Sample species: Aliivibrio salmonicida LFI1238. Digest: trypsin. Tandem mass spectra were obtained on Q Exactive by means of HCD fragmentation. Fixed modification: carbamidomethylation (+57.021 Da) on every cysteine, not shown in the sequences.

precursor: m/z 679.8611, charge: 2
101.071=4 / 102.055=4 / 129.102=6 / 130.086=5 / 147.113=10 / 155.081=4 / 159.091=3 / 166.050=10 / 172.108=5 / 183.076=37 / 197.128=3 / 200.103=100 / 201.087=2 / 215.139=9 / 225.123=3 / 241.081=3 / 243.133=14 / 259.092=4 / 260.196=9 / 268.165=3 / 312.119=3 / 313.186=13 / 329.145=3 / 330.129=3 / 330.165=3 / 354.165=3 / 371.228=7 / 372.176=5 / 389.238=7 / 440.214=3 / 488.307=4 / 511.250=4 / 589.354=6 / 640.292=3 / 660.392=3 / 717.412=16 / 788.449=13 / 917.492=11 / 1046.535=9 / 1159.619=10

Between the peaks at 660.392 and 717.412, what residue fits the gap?
Gap 57.020: glycine (G), residue mass 57.021.

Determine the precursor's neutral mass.
Subtract 1.00728 from the m/z and multiply the result by 2: 1357.708 Da.

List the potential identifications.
{"AQLEEAGATVEIK": 0.99}

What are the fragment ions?
200.103 is b2; 183.076 is b2-NH3; 717.412 is y7; 243.133 is internal-LE; 788.449 is y8; 313.186 is b3; 917.492 is y9; 1159.619 is y11; 147.113 is y1; 260.196 is y2; 1046.535 is y10; 215.139 is internal-LE-CO; 371.228 is y3-H2O; 389.238 is y3; 129.102 is y1-H2O; 589.354 is y5; 130.086 is y1-NH3; 372.176 is internal-LEE; 172.108 is a2; 102.055 is Imm-E; 259.092 is internal-EE; 488.307 is y4; 101.071 is Imm-Q; 225.123 is internal-LE-H2O; 330.129 is internal-EEA; 660.392 is y6; 312.119 is internal-EEA-H2O; 329.145 is internal-EAGA; 241.081 is internal-EE-H2O; 354.165 is internal-LEE-H2O; 330.165 is internal-TVE; 201.087 is internal-EA

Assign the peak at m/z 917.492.
m/z 917.492 corresponds to y9, i.e. the last 9 residues (EAGATVEIK), charge 1+.

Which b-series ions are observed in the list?
b2 and b3.

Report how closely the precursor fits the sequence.
The m/z calculates to 679.8617, so the error is -0.9 ppm.